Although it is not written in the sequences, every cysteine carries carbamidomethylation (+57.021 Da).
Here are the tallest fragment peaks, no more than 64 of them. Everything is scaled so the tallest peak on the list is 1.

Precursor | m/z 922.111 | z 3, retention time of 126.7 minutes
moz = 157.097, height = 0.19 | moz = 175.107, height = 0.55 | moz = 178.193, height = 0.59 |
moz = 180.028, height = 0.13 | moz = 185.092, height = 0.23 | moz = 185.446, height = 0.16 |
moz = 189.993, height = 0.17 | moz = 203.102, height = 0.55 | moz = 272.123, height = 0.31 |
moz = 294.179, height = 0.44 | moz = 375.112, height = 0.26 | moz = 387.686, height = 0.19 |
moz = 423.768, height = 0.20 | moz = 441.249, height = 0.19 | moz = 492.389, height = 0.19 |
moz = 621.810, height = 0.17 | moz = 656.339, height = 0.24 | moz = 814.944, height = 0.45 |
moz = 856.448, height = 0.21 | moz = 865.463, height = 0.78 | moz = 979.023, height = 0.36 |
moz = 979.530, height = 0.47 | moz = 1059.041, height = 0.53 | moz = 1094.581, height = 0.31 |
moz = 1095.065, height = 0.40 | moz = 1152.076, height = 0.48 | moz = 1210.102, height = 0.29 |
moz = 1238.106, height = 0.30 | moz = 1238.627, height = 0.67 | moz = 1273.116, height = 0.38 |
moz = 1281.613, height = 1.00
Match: TTSGDDACNLTSFRPATLTVTNFFK
Posterior probability: 99%
Chemical formula: C120H186N32O41S
Monoisotopic mass: 2763.3174 Da
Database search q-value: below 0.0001
Taxon: Homo sapiens
Order taken from the database: G4-D5, N9-L10, S12-L18, T19-V20, T21-N22, F24-K25
Peak identities: 294.179 y2, 441.249 y3, 656.339 y5, 856.448 y7, 814.944 y14++, 865.463 y15++, 979.023 y17++, 1059.041 y18++, 1094.581 y19++, 1152.076 y20++, 1238.106 y22++, 1281.613 y23++, 203.102 b2, 1273.116 y23-NH3++, 185.092 b2-H2O, 272.123 b3-H2O, 175.107 a2, 375.112 int(SGDD), 979.530 y17++ isotope

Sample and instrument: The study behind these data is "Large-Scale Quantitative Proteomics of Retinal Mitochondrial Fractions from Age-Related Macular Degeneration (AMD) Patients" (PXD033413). The biological material was derived from Homo sapiens. The protease used was trypsin. Instrument used: Orbitrap Fusion Lumos.